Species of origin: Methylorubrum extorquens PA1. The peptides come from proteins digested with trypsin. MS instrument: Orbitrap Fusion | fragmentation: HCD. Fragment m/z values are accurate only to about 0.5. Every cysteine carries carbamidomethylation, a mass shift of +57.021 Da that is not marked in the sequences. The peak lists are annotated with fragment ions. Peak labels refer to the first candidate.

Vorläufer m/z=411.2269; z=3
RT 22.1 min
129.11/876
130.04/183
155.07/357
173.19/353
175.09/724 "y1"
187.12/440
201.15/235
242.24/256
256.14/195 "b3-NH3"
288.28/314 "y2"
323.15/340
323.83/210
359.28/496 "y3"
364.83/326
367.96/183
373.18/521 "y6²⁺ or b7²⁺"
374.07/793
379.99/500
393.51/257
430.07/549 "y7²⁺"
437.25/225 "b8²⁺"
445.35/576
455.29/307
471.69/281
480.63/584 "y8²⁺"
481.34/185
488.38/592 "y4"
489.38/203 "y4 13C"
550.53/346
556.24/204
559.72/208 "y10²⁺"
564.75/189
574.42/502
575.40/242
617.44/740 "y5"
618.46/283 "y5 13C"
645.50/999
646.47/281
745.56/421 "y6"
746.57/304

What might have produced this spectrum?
{"NGTTLKEEALR": "secure"}

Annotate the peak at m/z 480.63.
The peak at m/z 480.63 is the ion y8²⁺, which here means the last 8 residues (TLKEEALR), charge 2+.

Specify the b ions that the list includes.
b8.

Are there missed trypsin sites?
1 missed: after K6.

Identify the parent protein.
Fumarate hydratase class II (fumC, A0AAX3W8Y6), residues 438 to 448.